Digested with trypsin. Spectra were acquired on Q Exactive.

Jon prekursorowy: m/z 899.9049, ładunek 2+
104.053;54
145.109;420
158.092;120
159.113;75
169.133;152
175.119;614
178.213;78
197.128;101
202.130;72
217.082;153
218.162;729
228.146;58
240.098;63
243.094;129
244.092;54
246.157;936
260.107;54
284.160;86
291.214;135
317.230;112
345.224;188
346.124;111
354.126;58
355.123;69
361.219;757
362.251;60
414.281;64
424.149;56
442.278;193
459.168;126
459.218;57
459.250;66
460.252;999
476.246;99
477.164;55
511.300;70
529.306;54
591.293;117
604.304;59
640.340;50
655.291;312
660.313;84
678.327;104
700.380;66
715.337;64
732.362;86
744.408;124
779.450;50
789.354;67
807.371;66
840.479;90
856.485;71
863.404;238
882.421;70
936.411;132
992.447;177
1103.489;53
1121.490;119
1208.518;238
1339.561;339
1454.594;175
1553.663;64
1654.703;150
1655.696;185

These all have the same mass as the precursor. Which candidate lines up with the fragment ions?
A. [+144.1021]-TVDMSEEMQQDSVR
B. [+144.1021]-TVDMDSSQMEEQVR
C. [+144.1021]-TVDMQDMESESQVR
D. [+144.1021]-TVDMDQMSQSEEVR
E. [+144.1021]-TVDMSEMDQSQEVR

A
Series b and y, matched ions: 19 for A, 9 for B, 9 for C, 9 for D and 13 for E.

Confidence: secure, 99%
Fragment ions: y(1) = 175.119; y(3) = 361.219; y(4) = 476.246; y(5) = 604.304; y(6) = 732.362; y(7) = 863.404; y(8) = 992.447; y(9) = 1121.490; y(10) = 1208.518; y(11) = 1339.561; y(12) = 1454.594; y(13) = 1553.663; b(1) = 246.157; b(2) = 345.224; b(3) = 460.252; b(4) = 591.293; b(5) = 678.327; b(6) = 807.371; b(7) = 936.411; y(1)-NH3 = 158.092; y(4)-NH3 = 459.218; y(6)-NH3 = 715.337; b(5)-H2O = 660.313; b(6)-H2O = 789.354; a(1) = 218.162; a(2) = 317.230; int. SE = 217.082; int. QD = 244.092; int. MQ = 260.107; int. SEE = 346.124; int. MSEE = 477.164; imm(M) = 104.053; whole tag = 145.109